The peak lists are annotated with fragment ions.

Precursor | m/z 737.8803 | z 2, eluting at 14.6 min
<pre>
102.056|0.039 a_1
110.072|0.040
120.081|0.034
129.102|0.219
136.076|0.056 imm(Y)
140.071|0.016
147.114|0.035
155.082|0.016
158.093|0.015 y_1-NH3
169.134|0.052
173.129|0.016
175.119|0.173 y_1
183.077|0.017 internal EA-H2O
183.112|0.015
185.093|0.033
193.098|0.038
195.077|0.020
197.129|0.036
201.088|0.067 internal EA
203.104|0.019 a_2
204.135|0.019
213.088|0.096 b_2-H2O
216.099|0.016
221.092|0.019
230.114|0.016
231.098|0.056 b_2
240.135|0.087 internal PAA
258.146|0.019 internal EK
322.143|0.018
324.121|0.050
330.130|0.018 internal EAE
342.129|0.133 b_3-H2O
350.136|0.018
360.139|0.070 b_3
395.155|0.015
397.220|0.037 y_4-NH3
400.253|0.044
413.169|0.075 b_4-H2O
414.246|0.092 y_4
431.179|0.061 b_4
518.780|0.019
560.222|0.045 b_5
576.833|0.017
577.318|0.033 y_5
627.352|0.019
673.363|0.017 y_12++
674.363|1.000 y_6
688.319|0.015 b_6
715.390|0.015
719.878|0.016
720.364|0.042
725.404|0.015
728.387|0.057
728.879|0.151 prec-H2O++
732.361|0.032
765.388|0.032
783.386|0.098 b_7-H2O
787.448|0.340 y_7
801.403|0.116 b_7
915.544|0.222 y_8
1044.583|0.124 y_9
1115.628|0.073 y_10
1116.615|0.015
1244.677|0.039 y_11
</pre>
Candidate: ETEAEKLPYPAAR
Match confidence: secure, 99%
Formula: C65H103N17O22
Share of listed intensity explained: 76%
Bond coverage: 10 of 12
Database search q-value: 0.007
Neutral mass: 1473.746 Da
Order not shown by the fragments: P10-A12

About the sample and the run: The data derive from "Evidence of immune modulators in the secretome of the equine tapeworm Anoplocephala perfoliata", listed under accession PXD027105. Adult equine tapeworms were maintained in vitro and their secretome was fractionated by size exclusion chromatography into extracellular vesicles (EVs) and EV-depleted excretory-secretory products (ESP). Proteomics profiled whole EVs, trypsin-shaved EV surface proteins and EV-depleted ESP to identify putative immune modulators, searched against a new de novo transcriptome. Sample conditions: organism: Anoplocephala perfoliata; material: excretory-secretory products (culture supernatant of adult worms); medium: supplemented DMEM; time: 5 h in vitro maintenance. The sample was digested using trypsin. Spectrometer: Q Exactive HF.